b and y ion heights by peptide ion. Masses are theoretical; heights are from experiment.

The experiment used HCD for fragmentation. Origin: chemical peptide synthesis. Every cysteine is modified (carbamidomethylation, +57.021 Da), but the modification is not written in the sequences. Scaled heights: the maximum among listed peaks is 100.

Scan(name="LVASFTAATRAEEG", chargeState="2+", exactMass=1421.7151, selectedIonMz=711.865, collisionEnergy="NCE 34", Mz=np.array([205.082,213.160,284.197,371.229,561.263,662.310,733.348,804.385,905.432,1018.568,1052.501,1139.533,1210.570,1218.648,1309.638]), I=np.array([3,100,27,7,12,24,41,51,78,3,37,52,94,4,9]), ion=["y2","b2","b3","b4","y5","y6","y7","y8","y9","b10","y10","y11","y12","b12","y13"])

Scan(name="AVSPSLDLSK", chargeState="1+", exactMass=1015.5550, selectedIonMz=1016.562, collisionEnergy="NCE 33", Mz=np.array([171.113,234.145,258.145,347.229,442.230,462.256,555.314,575.340,662.372,670.341,759.425,783.425,846.457,870.457,945.525]), I=np.array([5,10,7,23,6,34,4,16,9,14,100,15,52,6,4]), ion=["b2","y2","b3","y3","b5","y4","b6","y5","y6","b7","y7","b8","y8","b9","y9"])

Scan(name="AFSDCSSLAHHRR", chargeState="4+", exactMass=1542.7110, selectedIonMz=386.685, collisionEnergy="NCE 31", Mz=np.array([175.119,219.113,234.643,303.173,338.691,395.233,438.749,468.279,482.265,562.281,619.794,663.310]), I=np.array([100,16,9,16,41,57,87,30,93,81,24,20]), ion=["y1","b2","y3^2","y4^2","y5^2","y6^2","y7^2","y3","y8^2","y9^2","y10^2","y11^2"])